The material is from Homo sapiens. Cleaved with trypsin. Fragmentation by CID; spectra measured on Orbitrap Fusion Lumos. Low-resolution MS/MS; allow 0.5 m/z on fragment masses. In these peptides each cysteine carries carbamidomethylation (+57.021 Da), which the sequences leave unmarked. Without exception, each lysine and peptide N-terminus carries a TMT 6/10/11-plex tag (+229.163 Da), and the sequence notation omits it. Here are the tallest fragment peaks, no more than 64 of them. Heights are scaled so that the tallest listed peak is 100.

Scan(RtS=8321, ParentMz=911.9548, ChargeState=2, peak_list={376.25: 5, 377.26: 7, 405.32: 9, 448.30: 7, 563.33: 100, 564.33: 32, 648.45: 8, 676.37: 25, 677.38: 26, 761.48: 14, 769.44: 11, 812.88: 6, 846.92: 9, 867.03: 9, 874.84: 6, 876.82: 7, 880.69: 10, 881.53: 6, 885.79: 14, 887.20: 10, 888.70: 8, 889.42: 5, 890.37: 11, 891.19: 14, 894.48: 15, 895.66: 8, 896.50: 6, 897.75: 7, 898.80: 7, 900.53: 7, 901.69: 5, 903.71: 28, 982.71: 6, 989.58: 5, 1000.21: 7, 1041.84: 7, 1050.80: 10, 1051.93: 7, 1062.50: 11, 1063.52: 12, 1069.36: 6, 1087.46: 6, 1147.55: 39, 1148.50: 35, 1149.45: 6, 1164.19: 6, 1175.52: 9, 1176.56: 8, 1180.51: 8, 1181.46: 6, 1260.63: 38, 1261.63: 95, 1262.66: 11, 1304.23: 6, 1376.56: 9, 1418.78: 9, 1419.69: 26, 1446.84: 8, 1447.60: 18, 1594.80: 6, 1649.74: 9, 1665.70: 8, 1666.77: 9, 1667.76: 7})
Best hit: FADLPCELQDMVR (0.99)
PTMs: only the fixed ones; Calculated mass: 1821.8956 Da; Explained intensity: 41%; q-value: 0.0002; Protein match: Tight junction-associated protein 1 (TJAP1, Q5JTD0); Residues: 191-203
Identified fragments:
377.26  b1+
405.32  y3+
448.30  b2+
563.33  b3+
564.33  b3+ M+1
648.45  a4+ or y5+
676.37  b4+
761.48  y6+
890.37  y7+
1062.50  b7+
1147.55  y9+
1148.50  y9+ M+1
1175.52  b8+
1176.56  b8+ M+1
1260.63  y10+
1418.78  b10+
1446.84  y12+